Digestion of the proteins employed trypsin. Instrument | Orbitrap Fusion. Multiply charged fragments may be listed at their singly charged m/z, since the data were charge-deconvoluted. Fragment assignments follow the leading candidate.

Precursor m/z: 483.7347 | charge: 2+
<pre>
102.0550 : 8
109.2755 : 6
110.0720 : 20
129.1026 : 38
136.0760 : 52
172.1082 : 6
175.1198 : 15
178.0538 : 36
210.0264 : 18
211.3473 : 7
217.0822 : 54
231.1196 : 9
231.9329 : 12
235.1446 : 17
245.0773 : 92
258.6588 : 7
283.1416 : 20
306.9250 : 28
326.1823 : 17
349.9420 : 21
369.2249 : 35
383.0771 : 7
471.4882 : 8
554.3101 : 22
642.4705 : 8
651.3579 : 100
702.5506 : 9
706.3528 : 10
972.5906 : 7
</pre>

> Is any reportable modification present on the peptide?
No reportable modification.

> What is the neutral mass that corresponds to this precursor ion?
It is 965.455 Da, since (m/z − 1.00728) × 2 gives that value.

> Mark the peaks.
{"102.0550": "imm(E)", "175.1198": "y1", "217.0822": "a2", "245.0773": "b2", "283.1416": "int PGQ", "326.1823": "y6^2", "369.2249": "y3", "554.3101": "y5", "651.3579": "y6"}

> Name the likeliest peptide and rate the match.
DEAPGQPPR
Confidence: firm, 99%

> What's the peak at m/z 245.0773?
m/z 245.0773 is assigned as b2, that is, the first 2 residues (DE), charge 1+.

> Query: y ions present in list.
y1, y3, y5 and y6.